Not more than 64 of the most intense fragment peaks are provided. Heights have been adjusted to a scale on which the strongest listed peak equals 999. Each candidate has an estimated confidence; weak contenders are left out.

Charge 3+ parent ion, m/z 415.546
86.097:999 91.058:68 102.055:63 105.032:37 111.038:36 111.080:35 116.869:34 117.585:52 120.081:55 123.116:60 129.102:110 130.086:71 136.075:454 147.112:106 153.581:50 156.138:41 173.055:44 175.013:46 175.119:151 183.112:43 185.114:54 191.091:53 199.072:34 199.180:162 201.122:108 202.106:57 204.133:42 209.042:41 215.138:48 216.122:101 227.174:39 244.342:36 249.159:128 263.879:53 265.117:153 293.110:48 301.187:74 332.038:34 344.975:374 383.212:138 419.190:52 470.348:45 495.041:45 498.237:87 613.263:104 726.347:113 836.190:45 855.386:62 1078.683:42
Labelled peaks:
ion	m/z
y1 +R	175.119
y3 +HA	383.212
y4 +D	498.237
y5 +D	613.263
y6 +I	726.347
y7 +E	855.386
b2 +IL	227.174
y7-H2O++	419.190
a2	199.180
YE-CO internal	265.117
YE internal	293.110
imm. L/I	86.097
imm. E	102.055
imm. Y	136.075
Candidate peptides:
* ILYEIDDHAR	99%
Explained intensity: 53%
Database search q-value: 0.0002
Source protein: Plasmid stabilization system protein (NITMOv2_1736, A0A0K2GB09)
Position in protein: 60-69
Observed mass: 1243.616 Da

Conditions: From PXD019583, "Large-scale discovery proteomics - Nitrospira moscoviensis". Sampled organism(s): Nitrospira moscoviensis. Recorded for this sample: run type: fraction series; strain: M-1; genome: NZ_CP011801.1; material: cells; medium: NOB mineral salts medium with nitrite; setting: membrane bioreactor, steady state; extract: soluble protein fraction, high pH reversed-phase fractionated; fraction: high pH fraction 2. Protein digestion was performed with trypsin. The mass spectrometer used for acquisition was Q Exactive.